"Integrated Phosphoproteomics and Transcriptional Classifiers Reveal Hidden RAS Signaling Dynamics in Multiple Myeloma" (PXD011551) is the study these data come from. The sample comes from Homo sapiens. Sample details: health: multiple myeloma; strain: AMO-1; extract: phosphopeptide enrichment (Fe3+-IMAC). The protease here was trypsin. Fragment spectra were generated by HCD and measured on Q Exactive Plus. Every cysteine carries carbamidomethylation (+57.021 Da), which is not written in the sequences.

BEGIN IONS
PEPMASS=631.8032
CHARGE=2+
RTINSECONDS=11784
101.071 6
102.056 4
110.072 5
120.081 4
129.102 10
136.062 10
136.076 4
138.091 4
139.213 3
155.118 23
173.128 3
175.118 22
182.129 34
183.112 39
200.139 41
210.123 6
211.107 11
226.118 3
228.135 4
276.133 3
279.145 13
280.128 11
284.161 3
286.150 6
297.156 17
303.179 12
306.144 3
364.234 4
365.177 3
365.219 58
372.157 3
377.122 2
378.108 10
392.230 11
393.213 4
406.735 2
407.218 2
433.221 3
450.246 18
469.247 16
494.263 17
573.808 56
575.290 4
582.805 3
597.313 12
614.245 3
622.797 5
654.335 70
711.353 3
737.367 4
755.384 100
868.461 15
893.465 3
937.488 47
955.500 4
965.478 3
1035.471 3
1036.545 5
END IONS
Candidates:
- QVS(ph)ITGFFQR, confident, 99%
Modifications: phosphorylation on S3; Elemental formula: C54H84N15O18P; Theoretical neutral mass: 1261.5856 Da; Precursor mass error: +4.9 ppm; Backbone bonds with an ion: 8 of 9; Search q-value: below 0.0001; Protein: DNA polymerase delta subunit 3 (POLD3, Q15054); Residues: 456-465; Taxon: Homo sapiens
Peaks accounted for:
y6	755.384
y5	654.335
y8-98	937.488
a2	200.139
y1	175.118
y3	450.246
b3-98	297.156
y8-98^2	469.247
y7	868.461
y4	597.313
y2	303.179
b2-17	211.107
b3-17	378.108
a1	101.071
b2-18	210.123
y2-17	286.150
prec-18^2	622.797
y9-98	1036.545
b2	228.135
immonium F	120.081
y6-18	737.367
prec-98^2	582.805
y3-17	433.221
internal FQ	276.133
internal TGF	306.144
y8	1035.471
b3-18	377.122